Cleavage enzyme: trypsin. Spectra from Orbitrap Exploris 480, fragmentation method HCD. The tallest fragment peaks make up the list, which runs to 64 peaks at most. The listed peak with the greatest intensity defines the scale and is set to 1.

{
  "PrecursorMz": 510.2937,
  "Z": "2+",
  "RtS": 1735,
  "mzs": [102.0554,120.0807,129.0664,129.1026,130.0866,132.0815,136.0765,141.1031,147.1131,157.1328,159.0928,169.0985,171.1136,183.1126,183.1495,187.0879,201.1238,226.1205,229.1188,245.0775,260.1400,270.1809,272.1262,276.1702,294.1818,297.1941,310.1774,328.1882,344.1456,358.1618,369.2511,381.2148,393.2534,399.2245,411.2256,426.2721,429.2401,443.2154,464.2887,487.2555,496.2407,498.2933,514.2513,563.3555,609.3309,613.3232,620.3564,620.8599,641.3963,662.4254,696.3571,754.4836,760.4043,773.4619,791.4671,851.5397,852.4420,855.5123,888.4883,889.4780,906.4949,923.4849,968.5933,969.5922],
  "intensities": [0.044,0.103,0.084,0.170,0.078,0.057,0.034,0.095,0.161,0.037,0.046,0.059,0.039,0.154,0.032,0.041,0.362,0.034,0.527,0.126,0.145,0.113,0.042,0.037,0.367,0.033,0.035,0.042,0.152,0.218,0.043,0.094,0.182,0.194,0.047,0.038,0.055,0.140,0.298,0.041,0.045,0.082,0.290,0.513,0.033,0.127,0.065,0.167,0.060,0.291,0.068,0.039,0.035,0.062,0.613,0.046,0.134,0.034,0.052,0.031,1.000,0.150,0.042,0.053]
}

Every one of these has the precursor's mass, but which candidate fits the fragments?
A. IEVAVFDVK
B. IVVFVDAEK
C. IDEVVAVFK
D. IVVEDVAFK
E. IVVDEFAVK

C, sequence IDEVVAVFK. Matching b and y ions: 2 for A, 2 for B, 10 for C, 4 for D and 3 for E.

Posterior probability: 99%
Fragment annotation:
147.11 → y1
294.18 → y2
393.25 → y3
464.29 → y4
563.36 → y5
662.43 → y6
791.47 → y7
906.49 → y8
229.12 → b2
358.16 → b3
129.10 → y1-H2O
130.09 → y1-NH3
276.17 → y2-H2O
773.46 → y7-H2O
888.49 → y8-H2O
609.33 → b6-H2O
201.12 → a2
171.11 → VA internal
245.08 → DE internal
270.18 → VVA internal
310.18 → EVV-H2O internal
328.19 → EVV internal
344.15 → DEV internal
369.25 → VVAV internal
399.22 → EVVA internal
443.22 → DEVV internal
102.06 → immonium E
120.08 → immonium F